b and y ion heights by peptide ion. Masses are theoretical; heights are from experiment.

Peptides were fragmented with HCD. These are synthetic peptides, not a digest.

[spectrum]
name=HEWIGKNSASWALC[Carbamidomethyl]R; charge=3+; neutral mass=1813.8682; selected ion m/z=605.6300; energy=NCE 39
mass/charge I assignment
175.119 69.8 y1
267.109 100.0 b2
448.234 12.0 y3
453.188 34.8 b3
519.271 75.5 y4
566.272 9.4 b4
705.350 50.1 y5
792.382 75.1 y6
863.419 31.0 y7
950.451 15.3 y8
1064.494 35.8 y9
1249.611 11.9 y11

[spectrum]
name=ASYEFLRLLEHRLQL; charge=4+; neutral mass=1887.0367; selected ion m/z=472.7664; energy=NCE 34
mass/charge I assignment
132.102 25.1 y1
159.076 22.8 b2
529.346 8.5 y4
589.362 11.9 y9++
645.904 17.7 y10++
666.405 16.1 y5
719.438 85.2 y11++
783.959 100.0 y12++
795.447 13.7 y6

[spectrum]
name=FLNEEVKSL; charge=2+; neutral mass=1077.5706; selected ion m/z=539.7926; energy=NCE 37
mass/charge I assignment
132.102 24.6 y1
219.134 25.5 y2
261.160 42.1 b2
347.229 100.0 y3
375.203 12.3 b3
446.297 30.9 y4
504.245 5.6 b4
575.340 12.0 y5
633.288 2.3 b5
732.356 1.2 b6
818.425 24.0 y7
931.509 5.0 y8
947.483 1.9 b8

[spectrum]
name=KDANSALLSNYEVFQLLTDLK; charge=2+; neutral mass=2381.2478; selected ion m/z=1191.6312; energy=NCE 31
mass/charge I assignment
147.113 19.0 y1
244.129 17.1 b2
260.197 72.9 y2
315.166 16.3 b3
375.224 30.6 y3
429.209 14.2 b4
476.271 69.9 y4
516.241 16.5 b5
587.278 42.1 b6
589.356 55.1 y5
700.362 88.8 b7
702.440 38.2 y6
813.446 89.9 b8
830.498 28.4 y7
840.915 11.9 b15++
897.457 15.0 b16++
900.479 22.5 b9
977.567 54.6 y8
1014.521 13.9 b10
1062.036 8.3 b19++
1076.635 25.0 y9
1177.585 17.1 b11
1205.678 21.8 y10
1306.627 28.8 b12
1368.741 30.8 y11
1405.696 29.6 b13
1482.784 31.0 y12
1552.764 16.8 b14
1569.816 100.0 y13
1680.823 10.1 b15
1682.900 57.3 y14
1793.907 9.9 b16
1795.984 21.5 y15

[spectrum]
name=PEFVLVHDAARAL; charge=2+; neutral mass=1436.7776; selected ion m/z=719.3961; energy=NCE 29
mass/charge I assignment
132.102 1.8 y1
227.103 46.9 b2
359.240 3.9 y3
374.171 70.0 b3
377.204 7.2 y7++
426.738 3.6 y8++
430.277 4.0 y4
473.239 44.5 b4
483.280 6.3 y9++
501.314 25.4 y5
532.814 8.5 y10++
586.324 37.5 b5
606.348 34.9 y11++
616.341 31.3 y6
618.330 11.4 b11++
653.849 7.5 b12++
670.870 12.7 y12++
685.392 16.2 b6
753.400 100.0 y7
822.451 7.1 b7
852.469 68.8 y8
937.478 4.4 b8
965.553 62.5 y9
1008.515 1.7 b9
1064.621 23.1 y10
1079.552 1.5 b10
1211.690 19.7 y11
1340.732 4.2 y12

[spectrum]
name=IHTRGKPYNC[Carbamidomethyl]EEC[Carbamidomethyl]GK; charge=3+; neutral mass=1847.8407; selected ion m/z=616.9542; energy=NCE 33
mass/charge I assignment
147.113 22.4 y1
204.134 29.2 y2
251.150 57.1 b2
347.211 19.5 b6++
352.198 6.2 b3
364.165 37.5 y3
395.738 6.5 b7++
477.269 27.0 b8++
493.208 23.6 y4
508.299 7.0 b4
534.291 13.9 b9++
578.724 43.5 y9++
614.306 9.6 b10++
622.250 22.6 y5
678.828 21.8 b11++
693.415 78.3 b6
743.349 33.6 b12++
782.281 44.2 y6
799.856 100.0 y13++
823.364 11.7 b13++
851.875 20.4 b14++
868.386 30.7 y14++
896.324 60.0 y7
1059.387 18.7 y8
1156.440 22.1 y9

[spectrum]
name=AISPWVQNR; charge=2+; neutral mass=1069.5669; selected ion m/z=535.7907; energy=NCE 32
mass/charge I assignment
175.119 22.3 y1
185.128 40.4 b2
272.160 16.5 b3
289.162 7.8 y2
351.688 6.3 y5++
400.214 100.0 y6++
417.220 37.2 y3
443.730 19.8 y7++
516.289 73.4 y4
702.368 73.6 y5
799.421 89.8 y6
886.453 92.4 y7